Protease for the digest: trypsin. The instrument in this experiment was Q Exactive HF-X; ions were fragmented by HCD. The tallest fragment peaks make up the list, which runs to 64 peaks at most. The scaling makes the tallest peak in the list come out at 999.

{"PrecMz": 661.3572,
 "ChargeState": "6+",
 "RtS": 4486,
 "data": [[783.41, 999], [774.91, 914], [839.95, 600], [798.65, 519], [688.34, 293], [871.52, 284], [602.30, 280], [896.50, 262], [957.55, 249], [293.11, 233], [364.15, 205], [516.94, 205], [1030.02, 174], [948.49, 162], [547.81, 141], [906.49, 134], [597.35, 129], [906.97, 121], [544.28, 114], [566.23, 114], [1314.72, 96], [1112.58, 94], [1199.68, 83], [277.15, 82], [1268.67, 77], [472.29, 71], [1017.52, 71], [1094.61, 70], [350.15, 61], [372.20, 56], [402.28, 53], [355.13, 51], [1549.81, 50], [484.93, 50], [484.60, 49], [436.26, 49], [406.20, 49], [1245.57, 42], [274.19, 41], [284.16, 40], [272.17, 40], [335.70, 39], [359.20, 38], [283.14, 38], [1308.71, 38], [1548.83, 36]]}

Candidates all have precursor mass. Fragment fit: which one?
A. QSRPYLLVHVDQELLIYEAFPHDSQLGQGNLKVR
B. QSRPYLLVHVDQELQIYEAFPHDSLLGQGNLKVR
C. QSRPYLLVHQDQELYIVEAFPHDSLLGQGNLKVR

QSRPYLLVHVDQELLIYEAFPHDSQLGQGNLKVR, option A. How many b and y ions does each candidate match? 22 for A, 13 for B and 9 for C.

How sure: confident, 99%
Fragment assignments: 783.41 (b13++), 774.91 (y14++), 839.95 (b14++), 871.52 (y8), 896.50 (b15++), 957.55 (b8), 293.11 (int. YE), 364.15 (int. YEA), 516.94 (y14+++), 1030.02 (y18++), 948.49 (y17++), 547.81 (b9++), 597.35 (b10++), 1314.72 (y12), 1199.68 (y11), 277.15 (int. YL), 1094.61 (b9), 350.15 (int. PHD), 372.20 (b3), 402.28 (y3), 484.93 (y13+++ M+1), 484.60 (y13+++), 436.26 (y8++), 406.20 (int. IYE), 274.19 (y2), 272.17 (y7+++), 1308.71 (b11), 1548.83 (y14)